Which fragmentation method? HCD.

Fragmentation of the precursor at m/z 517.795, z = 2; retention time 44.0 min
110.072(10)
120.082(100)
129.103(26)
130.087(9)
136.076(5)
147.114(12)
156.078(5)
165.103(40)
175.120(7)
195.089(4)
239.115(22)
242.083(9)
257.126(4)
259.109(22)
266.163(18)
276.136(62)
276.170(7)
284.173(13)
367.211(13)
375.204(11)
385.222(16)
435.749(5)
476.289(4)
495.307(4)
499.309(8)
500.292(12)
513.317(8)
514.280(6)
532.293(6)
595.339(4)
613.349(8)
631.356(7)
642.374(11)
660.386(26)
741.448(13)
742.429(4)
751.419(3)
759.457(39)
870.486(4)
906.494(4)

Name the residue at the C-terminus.
K, lysine.

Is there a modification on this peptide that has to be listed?
No, none.

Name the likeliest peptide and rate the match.
FQVFKTHK (firm, 99%)

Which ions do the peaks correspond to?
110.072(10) immonium H
120.082(100) immonium F
129.103(26) y1-H2O
130.087(9) y1-NH3
136.076(5) unknown
147.114(12) y1
156.078(5) unknown
165.103(40) unknown
175.120(7) unknown
195.089(4) unknown
239.115(22) internal-TH
242.083(9) unknown
257.126(4) unknown
259.109(22) b2-NH3
266.163(18) y2-H2O
276.136(62) b2
276.170(7) internal-FK
284.173(13) y2
367.211(13) y3-H2O
375.204(11) b3
385.222(16) y3
435.749(5) y7-NH3²⁺
476.289(4) internal-VFKT
495.307(4) y4-H2O
499.309(8) unknown
500.292(12) unknown
513.317(8) y4
514.280(6) internal-FKTH
532.293(6) unknown
595.339(4) unknown
613.349(8) unknown
631.356(7) unknown
642.374(11) y5-H2O
660.386(26) y5
741.448(13) y6-H2O
742.429(4) y6-NH3
751.419(3) b6
759.457(39) y6
870.486(4) y7-NH3
906.494(4) unknown

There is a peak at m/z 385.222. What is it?
mz=385.222; ion=y3; description=the last 3 residues (THK), charge 1+

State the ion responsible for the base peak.
m/z 120.082 is labelled immonium F, which refers to the immonium ion of phenylalanine.

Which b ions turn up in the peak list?
b2, b3 and b6.

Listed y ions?
y1, y2, y3, y4, y5 and y6.